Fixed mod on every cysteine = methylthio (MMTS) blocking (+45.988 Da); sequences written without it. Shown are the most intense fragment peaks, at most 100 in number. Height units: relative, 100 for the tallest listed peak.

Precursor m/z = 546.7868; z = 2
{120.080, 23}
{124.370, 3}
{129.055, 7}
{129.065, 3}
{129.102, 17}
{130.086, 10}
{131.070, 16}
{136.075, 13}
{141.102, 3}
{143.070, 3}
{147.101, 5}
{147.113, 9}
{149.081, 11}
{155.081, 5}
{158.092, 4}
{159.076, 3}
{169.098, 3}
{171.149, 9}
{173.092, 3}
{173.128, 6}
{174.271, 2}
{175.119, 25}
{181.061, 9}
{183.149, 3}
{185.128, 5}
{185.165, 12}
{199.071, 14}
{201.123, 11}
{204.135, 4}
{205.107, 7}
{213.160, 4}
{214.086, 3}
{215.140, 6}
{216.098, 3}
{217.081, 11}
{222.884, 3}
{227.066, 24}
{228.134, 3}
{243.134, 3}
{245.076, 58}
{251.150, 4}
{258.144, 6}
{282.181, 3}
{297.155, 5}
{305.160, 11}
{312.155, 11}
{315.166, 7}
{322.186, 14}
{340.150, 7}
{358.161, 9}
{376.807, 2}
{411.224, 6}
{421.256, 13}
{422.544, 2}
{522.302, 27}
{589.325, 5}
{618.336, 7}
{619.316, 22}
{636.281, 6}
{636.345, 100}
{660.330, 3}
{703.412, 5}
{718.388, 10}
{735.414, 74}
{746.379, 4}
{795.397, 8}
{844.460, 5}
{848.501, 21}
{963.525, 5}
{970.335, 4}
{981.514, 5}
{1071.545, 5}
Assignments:
| m/z | ion |
|---|---|
| 120.080 | immonium F |
| 158.092 | y1-NH3 |
| 173.128 | int TV-CO |
| 175.119 | y1 |
| 185.165 | int IV-CO |
| 201.123 | int TV |
| 213.160 | int IV |
| 216.098 | int NT |
| 217.081 | a2 |
| 227.066 | b2-H2O |
| 245.076 | b2 |
| 297.155 | int VNT-H2O |
| 305.160 | y2-NH3 |
| 315.166 | int VNT |
| 322.186 | y2 |
| 340.150 | b3-H2O |
| 358.161 | b3 |
| 421.256 | y3 |
| 522.302 | y4 |
| 618.336 | y5-H2O |
| 619.316 | y5-NH3 |
| 636.345 | y5 |
| 718.388 | y6-NH3 |
| 735.414 | y6 |
| 848.501 | y7 |
| 963.525 | y8 |
Peptide: EDIVNTVFR (very high)
Error: -1.9 ppm
Explained intensity: 66%
Cleavages seen: 8 of 8
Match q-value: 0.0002
Protein: Ribulose bisphosphate carboxylase/oxygenase activase AAA helical domain-containing protein (AXG93_2752s1910, A0A176VVL5)
Location: 374-382
Precursor neutral mass: 1091.559 Da
Residues the ladder does not order: none

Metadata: The analysed material came from Marchantia polymorpha. Protease: trypsin. Instrument used: Orbitrap Exploris 480. Fragmentation used: HCD.